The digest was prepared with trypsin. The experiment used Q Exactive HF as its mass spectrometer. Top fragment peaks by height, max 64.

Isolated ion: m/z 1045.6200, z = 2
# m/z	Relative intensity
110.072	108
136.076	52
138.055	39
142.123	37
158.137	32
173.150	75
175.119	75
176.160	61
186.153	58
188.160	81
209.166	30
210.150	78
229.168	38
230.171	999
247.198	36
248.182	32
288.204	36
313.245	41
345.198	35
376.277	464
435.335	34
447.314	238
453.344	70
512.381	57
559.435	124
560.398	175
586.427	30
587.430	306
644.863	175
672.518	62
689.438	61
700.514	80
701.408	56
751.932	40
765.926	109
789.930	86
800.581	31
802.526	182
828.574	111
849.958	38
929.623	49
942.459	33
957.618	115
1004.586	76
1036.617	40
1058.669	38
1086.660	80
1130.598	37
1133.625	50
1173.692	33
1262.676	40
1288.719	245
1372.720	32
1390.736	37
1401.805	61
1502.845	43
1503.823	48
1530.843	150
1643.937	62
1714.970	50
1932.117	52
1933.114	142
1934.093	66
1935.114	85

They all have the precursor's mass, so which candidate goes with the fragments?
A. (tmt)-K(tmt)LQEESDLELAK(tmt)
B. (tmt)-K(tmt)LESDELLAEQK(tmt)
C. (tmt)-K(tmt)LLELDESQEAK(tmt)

Best fit: A
Matched b and y fragment ions: 24 for A, 6 for B and 8 for C.

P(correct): 0.99
Identified fragments: y1 = 376.277 | y2 = 447.314 | y3 = 560.398 | y4 = 689.438 | y5 = 802.526 | y7 = 1004.586 | y8 = 1133.625 | y9 = 1262.676 | y10 = 1390.736 | y11 = 1503.823 | b1 = 587.430 | b2 = 700.514 | b3 = 828.574 | b4 = 957.618 | b5 = 1086.660 | b6 = 1173.692 | b7 = 1288.719 | b7²⁺ = 644.863 | b8 = 1401.805 | b8²⁺ = 701.408 | b9 = 1530.843 | b9²⁺ = 765.926 | b10 = 1643.937 | b11 = 1714.970 | y10-H2O = 1372.720 | a1 = 559.435 | a2 = 672.518 | a3 = 800.581 | a4 = 929.623 | a5 = 1058.669 | a9 = 1502.845 | parent-H2O²⁺ = 1036.617 | tag ion = 230.171